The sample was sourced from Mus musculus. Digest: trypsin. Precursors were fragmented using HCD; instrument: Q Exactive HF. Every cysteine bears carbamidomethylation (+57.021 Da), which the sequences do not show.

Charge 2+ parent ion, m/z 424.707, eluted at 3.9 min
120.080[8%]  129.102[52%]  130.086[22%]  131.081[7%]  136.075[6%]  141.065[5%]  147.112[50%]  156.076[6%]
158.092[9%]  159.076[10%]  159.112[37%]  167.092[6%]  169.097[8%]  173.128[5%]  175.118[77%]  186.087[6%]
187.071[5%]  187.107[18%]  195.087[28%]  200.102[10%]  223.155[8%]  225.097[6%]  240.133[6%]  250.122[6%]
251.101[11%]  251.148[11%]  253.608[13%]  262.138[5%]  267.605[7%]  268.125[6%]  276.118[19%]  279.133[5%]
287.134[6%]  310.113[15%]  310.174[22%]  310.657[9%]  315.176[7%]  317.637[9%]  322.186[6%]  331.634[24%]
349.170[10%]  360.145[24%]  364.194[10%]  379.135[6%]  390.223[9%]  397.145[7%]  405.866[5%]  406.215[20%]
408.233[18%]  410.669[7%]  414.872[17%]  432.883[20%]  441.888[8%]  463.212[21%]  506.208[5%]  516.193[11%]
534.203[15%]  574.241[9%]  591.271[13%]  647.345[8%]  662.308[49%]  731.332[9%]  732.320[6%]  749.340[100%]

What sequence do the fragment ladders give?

Converting the precursor at m/z 424.707 (2+) to neutral mass gives 847.399 Da.

y ions, from the C-terminus, starting at water plus a proton (19.018):
y1 147.112: +128.094 = K
y2 262.138: +115.026 = D
y3 349.170: +87.032 = S
y4 463.212: +114.042 = N
y5 591.271: +128.059 = Q
y6 662.308: +71.037 = A
y7 749.340: +87.032 = S
Step from the last y ion to MH+: 99.07 = V

So the match is VSAQNSDK, and its mass works out to 847.404 Da.

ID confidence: very strong, 99%
Matched peaks: y1-H2O+ at 129.102, y1-NH3+ at 130.086, y1+ at 147.112, a2+ at 159.112, b2-H2O+ at 169.097, b2+ at 187.107, b3-H2O+ at 240.133, y2+ at 262.138, y5-H2O++ at 287.134, y3+ at 349.170, y4+ at 463.212, y5-NH3+ at 574.241, y5+ at 591.271, y6+ at 662.308, y7-H2O+ at 731.332, y7+ at 749.340